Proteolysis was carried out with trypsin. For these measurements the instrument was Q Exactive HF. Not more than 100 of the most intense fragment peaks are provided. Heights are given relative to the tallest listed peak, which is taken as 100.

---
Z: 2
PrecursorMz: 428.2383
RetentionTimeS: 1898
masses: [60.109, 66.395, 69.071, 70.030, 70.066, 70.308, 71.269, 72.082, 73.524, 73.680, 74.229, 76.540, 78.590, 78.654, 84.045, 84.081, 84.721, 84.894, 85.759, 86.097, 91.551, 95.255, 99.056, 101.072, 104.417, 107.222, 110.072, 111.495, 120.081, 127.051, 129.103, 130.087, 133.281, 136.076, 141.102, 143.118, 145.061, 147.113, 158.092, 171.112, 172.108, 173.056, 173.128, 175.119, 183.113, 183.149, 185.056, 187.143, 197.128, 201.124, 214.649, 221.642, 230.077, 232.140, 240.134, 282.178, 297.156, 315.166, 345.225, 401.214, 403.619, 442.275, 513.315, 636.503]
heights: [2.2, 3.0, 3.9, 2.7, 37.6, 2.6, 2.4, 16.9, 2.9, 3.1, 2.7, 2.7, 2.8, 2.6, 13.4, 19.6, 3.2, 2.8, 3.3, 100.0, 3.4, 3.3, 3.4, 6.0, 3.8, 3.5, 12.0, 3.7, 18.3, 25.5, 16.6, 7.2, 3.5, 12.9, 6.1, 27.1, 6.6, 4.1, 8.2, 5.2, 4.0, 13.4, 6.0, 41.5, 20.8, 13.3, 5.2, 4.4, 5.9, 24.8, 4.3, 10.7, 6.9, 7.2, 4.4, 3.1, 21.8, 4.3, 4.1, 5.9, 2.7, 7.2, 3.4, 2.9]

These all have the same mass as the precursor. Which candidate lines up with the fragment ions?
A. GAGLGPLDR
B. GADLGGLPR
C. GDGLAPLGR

C, i.e. GDGLAPLGR. Count of matched b and y ions: 1 for A, 3 for B and 8 for C.

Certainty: almost certain, 99%
Peak annotations: 175.119 y_1, 232.140 y_2, 345.225 y_3, 442.275 y_4, 221.642 y_4 2+, 513.315 y_5, 173.056 b_2, 230.077 b_3, 158.092 y_1-NH3, 145.061 a_2, 70.066 imm. P, 86.097 imm. L/I